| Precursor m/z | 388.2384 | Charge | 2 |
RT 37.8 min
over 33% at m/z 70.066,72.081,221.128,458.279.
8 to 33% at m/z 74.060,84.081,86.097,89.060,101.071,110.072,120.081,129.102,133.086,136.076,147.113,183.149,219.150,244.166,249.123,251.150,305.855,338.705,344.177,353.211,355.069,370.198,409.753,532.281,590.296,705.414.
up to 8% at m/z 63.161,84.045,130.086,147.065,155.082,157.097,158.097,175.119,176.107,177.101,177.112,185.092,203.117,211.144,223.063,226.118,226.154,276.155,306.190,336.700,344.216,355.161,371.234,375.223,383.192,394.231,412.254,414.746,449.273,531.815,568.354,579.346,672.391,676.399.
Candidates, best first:
1. VPSVVFK (prob. 0.95)
PTMs: none
Molecular formula: C38H62N8O9
Theoretical neutral mass: 774.4640 Da
Explained intensity: 25%
Cleavages seen: 3 of 6
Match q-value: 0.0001
Protein match: Peroxiredoxin sll1621 (sll1621, P73728)
Protein positions: 6-12
Stretches of unproven order: S3-F6
Peak assignments:
y1	147.113
y5	579.346
y6	676.399
y6++	338.705
y1-H2O	129.102
y1-NH3	130.086
imm(P)	70.066
imm(V)	72.081
imm(K-NH3)	84.081
imm(F)	120.081

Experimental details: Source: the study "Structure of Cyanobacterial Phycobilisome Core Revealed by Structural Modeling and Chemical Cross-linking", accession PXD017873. This sample is of Synechocystis sp. PCC 6803 substr. GT-S origin. The sample: treatment: BS3 chemical cross-linking. Protein cleavage by trypsin. MS used: Q Exactive HF.